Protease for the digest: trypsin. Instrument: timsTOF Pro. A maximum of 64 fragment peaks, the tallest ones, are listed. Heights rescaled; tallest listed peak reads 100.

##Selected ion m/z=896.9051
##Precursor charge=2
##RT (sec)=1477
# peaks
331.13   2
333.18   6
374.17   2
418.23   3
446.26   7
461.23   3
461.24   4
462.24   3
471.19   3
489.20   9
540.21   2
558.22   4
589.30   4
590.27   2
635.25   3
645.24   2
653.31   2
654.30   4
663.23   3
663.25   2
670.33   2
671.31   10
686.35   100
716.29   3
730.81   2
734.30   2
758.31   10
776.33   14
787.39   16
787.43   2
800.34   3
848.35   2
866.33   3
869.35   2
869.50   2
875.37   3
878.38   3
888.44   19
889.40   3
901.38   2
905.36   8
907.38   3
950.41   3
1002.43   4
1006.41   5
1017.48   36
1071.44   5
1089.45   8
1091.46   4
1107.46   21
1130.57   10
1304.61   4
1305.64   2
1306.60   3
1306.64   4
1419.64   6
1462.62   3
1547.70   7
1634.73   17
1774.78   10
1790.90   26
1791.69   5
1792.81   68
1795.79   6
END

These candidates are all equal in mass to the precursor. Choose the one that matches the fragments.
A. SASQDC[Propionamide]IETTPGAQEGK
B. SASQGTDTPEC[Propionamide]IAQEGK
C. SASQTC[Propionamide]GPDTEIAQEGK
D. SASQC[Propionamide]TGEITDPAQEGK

The answer is SASQDC[Propionamide]IETTPGAQEGK, option A. A count of matched b and y ions gives 19 for A, 6 for B, 6 for C and 6 for D.

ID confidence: 0.99
Identified fragments:
686.35 y7
1792.81 precursor
1017.48 y10
1107.46 b10
888.44 y9
1634.73 y15
787.39 y8
776.33 b7
1130.57 y11
758.31 b7-H2O
489.20 b5
905.36 b8
1089.45 b10-H2O
1547.70 y14
333.18 y3
1419.64 y13
1006.41 b9
1304.61 y12
589.30 y6
635.25 a6
461.23 y4
471.19 b5-H2O
645.24 b6-H2O
663.25 b6
331.13 internal SQD
374.17 b4